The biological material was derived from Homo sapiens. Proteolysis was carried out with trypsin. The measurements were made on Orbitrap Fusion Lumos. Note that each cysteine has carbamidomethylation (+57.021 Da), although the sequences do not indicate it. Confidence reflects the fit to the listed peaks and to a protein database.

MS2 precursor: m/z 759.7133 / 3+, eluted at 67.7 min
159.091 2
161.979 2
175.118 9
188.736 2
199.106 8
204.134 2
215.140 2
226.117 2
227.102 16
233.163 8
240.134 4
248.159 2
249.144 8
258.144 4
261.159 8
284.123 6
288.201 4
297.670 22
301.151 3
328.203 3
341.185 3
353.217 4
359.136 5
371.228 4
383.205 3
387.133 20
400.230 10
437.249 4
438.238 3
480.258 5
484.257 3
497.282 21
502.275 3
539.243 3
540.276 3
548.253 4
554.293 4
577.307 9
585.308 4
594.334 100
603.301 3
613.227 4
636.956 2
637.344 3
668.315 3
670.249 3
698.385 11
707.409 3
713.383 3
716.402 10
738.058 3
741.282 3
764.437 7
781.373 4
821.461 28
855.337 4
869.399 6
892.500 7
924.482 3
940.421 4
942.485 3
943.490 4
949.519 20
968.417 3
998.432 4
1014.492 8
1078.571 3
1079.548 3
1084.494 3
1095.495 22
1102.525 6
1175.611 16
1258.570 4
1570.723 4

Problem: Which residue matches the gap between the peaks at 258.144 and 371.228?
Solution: A residue mass of 113.084, that of leucine or isoleucine (L/I), matches the observed gap of 113.084.

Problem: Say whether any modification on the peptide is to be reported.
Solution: The answer is no.

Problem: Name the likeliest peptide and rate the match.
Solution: EKLTMLPECPEGAGGLPPPQR, probability 98%

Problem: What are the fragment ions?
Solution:
y1: 175.118
int(PE-CO): 199.106
int(LT): 215.140
int(PQ): 226.117
int(PE): 227.102
b2-H2O: 240.134
y4^2: 249.144
b2: 258.144
int(PEG): 284.123
y5^2: 297.670
b3-H2O: 353.217
b3: 371.228
y3-NH3: 383.205
int(PEC): 387.133
y3: 400.230
y9-NH3^2: 438.238
y4-NH3: 480.258
y4: 497.282
y5-NH3: 577.307
b5-H2O: 585.308
y5: 594.334
int(PECPE): 613.227
int(PECPEG): 670.249
b6-H2O: 698.385
b6: 716.402
y7: 764.437
y15^2: 781.373
y8: 821.461
y9: 892.500
b8-H2O: 924.482
y10: 949.519
y11: 1078.571
b9: 1102.525
y12: 1175.611
b15: 1570.723

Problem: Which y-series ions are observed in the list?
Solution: y1, y3, y4, y5, y7, y8, y9, y10, y11, y12 and y15.

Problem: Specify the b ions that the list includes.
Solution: b2, b3, b6, b9 and b15.

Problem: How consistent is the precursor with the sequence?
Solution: The error is -4.9 ppm, given a calculated m/z of 759.7171.